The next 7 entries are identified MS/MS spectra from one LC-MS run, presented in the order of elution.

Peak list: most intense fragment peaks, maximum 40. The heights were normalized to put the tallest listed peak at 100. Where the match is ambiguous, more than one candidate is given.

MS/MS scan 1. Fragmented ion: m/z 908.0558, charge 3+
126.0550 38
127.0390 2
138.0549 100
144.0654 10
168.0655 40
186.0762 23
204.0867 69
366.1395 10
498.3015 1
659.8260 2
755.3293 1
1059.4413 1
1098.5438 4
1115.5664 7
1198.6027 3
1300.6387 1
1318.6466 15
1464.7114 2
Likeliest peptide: STEVSN[Glycan:HexNAc4Hex4Fuc1]HTLK [0.90]
Mass error: -1.1 ppm
Bond coverage: 2 of 9
Fragment matches: HexNAc fragment oxonium = 138.0549; HexNAc fragment oxonium = 144.0654; HexNAc-2H2O oxonium = 168.0655; HexNAc-H2O oxonium = 186.0762; HexNAc oxonium = 204.0867; HexHexNAc oxonium = 366.1395; y4 = 498.3015; Y1++ = 659.8260; b7 = 755.3293; Y0 = 1115.5664; Y1 = 1318.6466; Y1+Fuc = 1464.7114

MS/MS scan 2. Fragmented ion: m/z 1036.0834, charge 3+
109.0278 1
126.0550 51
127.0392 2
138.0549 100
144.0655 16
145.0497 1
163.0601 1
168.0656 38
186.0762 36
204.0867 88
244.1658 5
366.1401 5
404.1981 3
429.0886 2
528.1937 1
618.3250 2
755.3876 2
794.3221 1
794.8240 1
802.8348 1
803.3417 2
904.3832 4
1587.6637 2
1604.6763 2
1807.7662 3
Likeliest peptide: GSC[Carbamidomethyl]NTESN[Glycan:HexNAc5Hex3]HTLC[Carbamidomethyl]PK [0.90]
Mass error: +0.4 ppm
Bond coverage: 4 of 13
Fragment matches: HexNAc fragment oxonium = 138.0549; HexNAc fragment oxonium = 144.0655; HexNAc-2H2O oxonium = 168.0656; HexNAc-H2O oxonium = 186.0762; HexNAc oxonium = 204.0867; y2 = 244.1658; HexHexNAc oxonium = 366.1401; y3 = 404.1981; Hex2HexNAc oxonium = 528.1937; y5 = 618.3250; y6 = 755.3876; Y0++ = 802.8348; Y0++ 13C = 803.3417; Y1++ = 904.3832; Y0 = 1604.6763; Y1 = 1807.7662

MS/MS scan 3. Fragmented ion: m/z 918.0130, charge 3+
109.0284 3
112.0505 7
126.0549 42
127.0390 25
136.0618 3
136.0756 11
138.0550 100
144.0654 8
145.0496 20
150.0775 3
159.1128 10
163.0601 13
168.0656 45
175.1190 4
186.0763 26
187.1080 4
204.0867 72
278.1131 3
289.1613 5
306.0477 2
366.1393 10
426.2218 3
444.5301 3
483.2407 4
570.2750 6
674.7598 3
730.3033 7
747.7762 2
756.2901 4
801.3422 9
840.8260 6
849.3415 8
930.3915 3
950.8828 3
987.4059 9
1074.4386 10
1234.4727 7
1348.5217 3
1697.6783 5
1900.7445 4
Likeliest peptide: SVYNC[Carbamidomethyl]SGEAC[Carbamidomethyl]SGHNR with an N-glycan of about 1054 Da, composition not settled [0.90]
Fragment matches: imm Y = 136.0756; HexNAc fragment oxonium = 138.0550; HexNAc fragment oxonium = 144.0654; a2 = 159.1128; HexNAc-2H2O oxonium = 168.0656; y1 = 175.1190; HexNAc-H2O oxonium = 186.0763; b2 = 187.1080; HexNAc oxonium = 204.0867; internal YN = 278.1131; y2 = 289.1613; HexHexNAc oxonium = 366.1393; y3 = 426.2218; y4 = 483.2407; y5 = 570.2750; y12++ = 674.7598; y6 = 730.3033; y13-NH3++ = 747.7762; y13++ = 756.2901; y7 = 801.3422; Y0++ = 849.3415; y8 = 930.3915; Y1++ = 950.8828; y9 = 987.4059; y10 = 1074.4386; y11 = 1234.4727; y12 = 1348.5217; Y0 = 1697.6783; Y1 = 1900.7445

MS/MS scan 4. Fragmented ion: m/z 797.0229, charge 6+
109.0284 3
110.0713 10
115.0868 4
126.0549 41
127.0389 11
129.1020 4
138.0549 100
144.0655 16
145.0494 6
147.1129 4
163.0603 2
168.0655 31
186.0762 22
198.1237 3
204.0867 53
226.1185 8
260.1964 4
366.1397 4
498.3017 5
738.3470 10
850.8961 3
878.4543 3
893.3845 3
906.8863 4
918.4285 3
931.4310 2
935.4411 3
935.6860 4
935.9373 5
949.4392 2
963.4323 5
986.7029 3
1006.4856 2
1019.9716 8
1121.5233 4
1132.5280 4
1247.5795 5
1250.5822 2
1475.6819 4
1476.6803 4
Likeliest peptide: FPERQQSNTC[Carbamidomethyl]HSHLLPQPQEDQHQDTHLK with an N-glycan of about 1241 Da, composition not settled [0.90]
Fragment matches: imm H = 110.0713; y1-H2O = 129.1020; HexNAc fragment oxonium = 138.0549; HexNAc fragment oxonium = 144.0655; y1 = 147.1129; HexNAc-2H2O oxonium = 168.0655; HexNAc-H2O oxonium = 186.0762; internal PQ-CO = 198.1237; HexNAc oxonium = 204.0867; internal PQ = 226.1185; y2 = 260.1964; HexHexNAc oxonium = 366.1397; y4 = 498.3017; y12++ = 738.3470; y14++ = 850.8961; y7 = 878.4543; b15++ = 918.4285; Y1++++ = 935.4411; Y1++++ 13C = 935.6860; Y1++++ 13C2 = 935.9373; y9 = 1121.5233; y10 = 1250.5822; y12 = 1475.6819; Y5+++ = 1476.6803

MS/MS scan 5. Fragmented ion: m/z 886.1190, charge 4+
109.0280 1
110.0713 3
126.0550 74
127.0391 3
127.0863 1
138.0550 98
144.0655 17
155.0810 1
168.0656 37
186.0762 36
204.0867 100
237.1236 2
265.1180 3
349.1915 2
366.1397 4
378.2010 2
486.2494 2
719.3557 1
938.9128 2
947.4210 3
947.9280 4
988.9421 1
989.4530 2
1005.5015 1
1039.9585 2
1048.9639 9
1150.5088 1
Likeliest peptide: TYLFGHEENSTEHAMK plus an N-glycan near 1648 Da; its composition is open [0.90]
Fragment matches: imm H = 110.0713; HexNAc fragment oxonium = 138.0550; HexNAc fragment oxonium = 144.0655; HexNAc-2H2O oxonium = 168.0656; HexNAc-H2O oxonium = 186.0762; HexNAc oxonium = 204.0867; a2 = 237.1236; b2 = 265.1180; y3 = 349.1915; HexHexNAc oxonium = 366.1397; b3 = 378.2010; y4 = 486.2494; b6 = 719.3557; Y0++ = 947.4210; Y0++ 13C = 947.9280; Y1++ = 1048.9639; Y2++ = 1150.5088

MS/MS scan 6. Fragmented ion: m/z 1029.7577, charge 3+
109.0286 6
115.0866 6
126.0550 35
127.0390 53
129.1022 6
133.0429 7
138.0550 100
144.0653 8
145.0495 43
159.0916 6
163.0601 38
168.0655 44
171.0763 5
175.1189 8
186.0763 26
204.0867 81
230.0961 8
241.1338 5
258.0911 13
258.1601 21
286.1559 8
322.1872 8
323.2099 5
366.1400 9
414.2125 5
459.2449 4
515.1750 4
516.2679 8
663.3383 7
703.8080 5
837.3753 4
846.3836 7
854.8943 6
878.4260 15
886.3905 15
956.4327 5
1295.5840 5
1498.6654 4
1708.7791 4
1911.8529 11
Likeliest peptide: WVQSTN[Glycan:HexNAc2Hex6]DSQFGHFR [0.90]
Mass error: +0.1 ppm
Bond coverage: 8 of 13
Fragment matches: HexNAc fragment oxonium = 138.0550; HexNAc fragment oxonium = 144.0653; imm W = 159.0916; HexNAc-2H2O oxonium = 168.0655; y1 = 175.1189; HexNAc-H2O oxonium = 186.0763; HexNAc oxonium = 204.0867; a2 = 258.1601; b2 = 286.1559; y2 = 322.1872; HexHexNAc oxonium = 366.1400; b3 = 414.2125; y3 = 459.2449; y4 = 516.2679; y5 = 663.3383; y12-NH3++ = 703.8080; Y0++ = 854.8943; y7 = 878.4260; Y1++ = 956.4327; y11 = 1295.5840; Y0 = 1708.7791; Y1 = 1911.8529

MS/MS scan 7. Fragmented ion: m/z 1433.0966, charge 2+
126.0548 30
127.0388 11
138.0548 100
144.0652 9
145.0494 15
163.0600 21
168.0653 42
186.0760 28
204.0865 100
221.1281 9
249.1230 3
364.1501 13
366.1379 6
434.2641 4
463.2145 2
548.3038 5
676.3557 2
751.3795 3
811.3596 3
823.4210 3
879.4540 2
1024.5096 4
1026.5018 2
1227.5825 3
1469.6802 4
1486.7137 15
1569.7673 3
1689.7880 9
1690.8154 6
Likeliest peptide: TFDVSNFQN[Glycan:HexNAc2Hex6]SSIK [0.90]
Mass error: -2.4 ppm
Bond coverage: 7 of 12
Fragment matches: HexNAc fragment oxonium = 138.0548; HexNAc fragment oxonium = 144.0652; HexNAc-2H2O oxonium = 168.0653; HexNAc-H2O oxonium = 186.0760; HexNAc oxonium = 204.0865; a2 = 221.1281; b2 = 249.1230; b3 = 364.1501; HexHexNAc oxonium = 366.1379; y4 = 434.2641; b4 = 463.2145; y5 = 548.3038; y6 = 676.3557; b7 = 811.3596; y7 = 823.4210; y9 = 1024.5096; Y0 = 1486.7137; Y1 = 1689.7880

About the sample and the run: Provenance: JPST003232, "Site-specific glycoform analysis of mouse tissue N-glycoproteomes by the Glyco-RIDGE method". Source species: Mus musculus. The study maps site-specific N-glycoforms across six mouse tissues (kidney, liver, pancreas, spleen, stomach, testis) to compare glycan heterogeneity between tissues. It uses an MS1-based glycopeptide detection method (Glyco-RIDGE). Glycopeptides were desialylated and some were fractionated on reversed-phase (ODS) before LC-MS. The sample: material: testis. Digestion: trypsin. The instrument was LTQ Orbitrap Velos.